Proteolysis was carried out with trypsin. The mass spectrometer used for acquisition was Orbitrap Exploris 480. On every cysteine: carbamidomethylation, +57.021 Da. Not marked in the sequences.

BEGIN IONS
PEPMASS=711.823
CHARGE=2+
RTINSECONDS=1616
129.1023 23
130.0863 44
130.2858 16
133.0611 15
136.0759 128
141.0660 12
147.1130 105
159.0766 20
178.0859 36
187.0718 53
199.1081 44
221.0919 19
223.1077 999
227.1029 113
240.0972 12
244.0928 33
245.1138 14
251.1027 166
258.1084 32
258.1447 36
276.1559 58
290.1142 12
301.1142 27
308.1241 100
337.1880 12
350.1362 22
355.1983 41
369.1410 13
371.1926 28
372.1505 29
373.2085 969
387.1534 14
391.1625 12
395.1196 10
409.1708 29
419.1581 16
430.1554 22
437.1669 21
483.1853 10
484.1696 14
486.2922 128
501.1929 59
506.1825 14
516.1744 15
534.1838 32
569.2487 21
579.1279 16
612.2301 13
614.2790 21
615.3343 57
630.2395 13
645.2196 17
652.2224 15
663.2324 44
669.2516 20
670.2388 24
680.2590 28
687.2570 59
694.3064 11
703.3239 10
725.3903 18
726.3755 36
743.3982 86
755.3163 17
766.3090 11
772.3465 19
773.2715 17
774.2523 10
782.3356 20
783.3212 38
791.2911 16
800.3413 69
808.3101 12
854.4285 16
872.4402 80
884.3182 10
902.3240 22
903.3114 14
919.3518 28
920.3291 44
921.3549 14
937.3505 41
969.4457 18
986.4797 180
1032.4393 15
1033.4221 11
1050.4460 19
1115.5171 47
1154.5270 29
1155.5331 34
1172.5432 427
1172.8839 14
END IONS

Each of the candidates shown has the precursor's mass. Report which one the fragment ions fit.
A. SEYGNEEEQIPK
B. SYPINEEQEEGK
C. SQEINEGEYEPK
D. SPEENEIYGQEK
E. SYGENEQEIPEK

E, which is SYGENEQEIPEK. Matched fragment ions of the b and y series: 6 for A, 3 for B, 3 for C, 2 for D and 17 for E.

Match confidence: 99%
Fragment ions: {"147.1130": "y1", "276.1559": "y2", "373.2085": "y3", "486.2922": "y4", "615.3343": "y5", "743.3982": "y6", "872.4402": "y7", "986.4797": "y8", "1115.5171": "y9", "1172.5432": "y10", "251.1027": "b2", "308.1241": "b3", "437.1669": "b4", "680.2590": "b6", "808.3101": "b7", "937.3505": "b8", "1050.4460": "b9", "129.1023": "y1-H2O", "130.0863": "y1-NH3", "258.1447": "y2-H2O", "355.1983": "y3-H2O", "725.3903": "y6-H2O", "854.4285": "y7-H2O", "969.4457": "y8-NH3", "1154.5270": "y10-H2O", "290.1142": "b3-H2O", "419.1581": "b4-H2O", "534.1838": "b5-NH3", "663.2324": "b6-NH3", "791.2911": "b7-NH3", "919.3518": "b8-H2O", "920.3291": "b8-NH3", "223.1077": "a2", "409.1708": "a4", "159.0766": "internal-GE-CO", "187.0718": "internal-GE", "199.1081": "internal-PE-CO", "221.0919": "internal-YG", "227.1029": "internal-PE", "240.0972": "internal-EQ-H2O", "244.0928": "internal-EN", "258.1084": "internal-EQ", "301.1142": "internal-GEN", "350.1362": "internal-YGE", "369.1410": "internal-EQE-H2O", "371.1926": "internal-QEI", "372.1505": "internal-NEQ", "387.1534": "internal-EQE", "430.1554": "internal-GENE", "501.1929": "internal-ENEQ", "136.0759": "imm(Y)", "1155.5331": "y10-H2O isotope"}